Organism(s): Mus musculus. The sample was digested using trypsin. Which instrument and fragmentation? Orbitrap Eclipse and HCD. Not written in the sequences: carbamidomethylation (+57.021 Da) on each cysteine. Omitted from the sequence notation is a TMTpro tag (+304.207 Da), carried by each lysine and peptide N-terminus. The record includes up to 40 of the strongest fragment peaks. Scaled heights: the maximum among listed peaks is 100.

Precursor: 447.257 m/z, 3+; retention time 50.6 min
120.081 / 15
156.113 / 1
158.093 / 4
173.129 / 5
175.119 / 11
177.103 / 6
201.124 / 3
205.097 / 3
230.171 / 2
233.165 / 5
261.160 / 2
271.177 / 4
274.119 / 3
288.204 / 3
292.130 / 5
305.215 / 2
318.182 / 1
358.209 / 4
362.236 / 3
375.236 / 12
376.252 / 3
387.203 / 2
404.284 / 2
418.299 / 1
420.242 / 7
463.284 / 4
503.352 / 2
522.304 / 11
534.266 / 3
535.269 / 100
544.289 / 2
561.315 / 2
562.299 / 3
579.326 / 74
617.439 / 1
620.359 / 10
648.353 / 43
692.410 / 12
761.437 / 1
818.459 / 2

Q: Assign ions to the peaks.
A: y_1 +R (175.119); y_2 +L (288.204); y_3 +S (375.236); y_4 +F (522.304); y_5 +G (579.326); y_6 +L (692.410); b_1 +D (420.242); b_2 +D (535.269); b_3 +L (648.353); b_4 +L (761.437); b_5 +G (818.459); y_1-17 (158.093); y_2-17 (271.177); y_3-17 (358.209); y_5-18 (561.315); y_5-17 (562.299); a_3 (620.359); internal-SL-28 (173.129); internal-GF-28 (177.103); internal-SL (201.124); internal-GF (205.097); internal-GFS-18 (274.119); internal-GFS (292.130); internal-LGF (318.182); F immonium (120.081); whole tag (305.215)

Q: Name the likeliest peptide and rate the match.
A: DDLLGFSLR (0.99)

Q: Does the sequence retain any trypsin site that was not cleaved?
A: None present.

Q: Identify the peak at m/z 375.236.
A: The peak at m/z 375.236 comes from y_3, that is, the last 3 residues (SLR), charge 1+.

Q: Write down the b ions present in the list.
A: b1, b2, b3, b4 and b5.

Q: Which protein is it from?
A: Phosphoserine aminotransferase (Psat1, Q99K85), residues 214 to 222.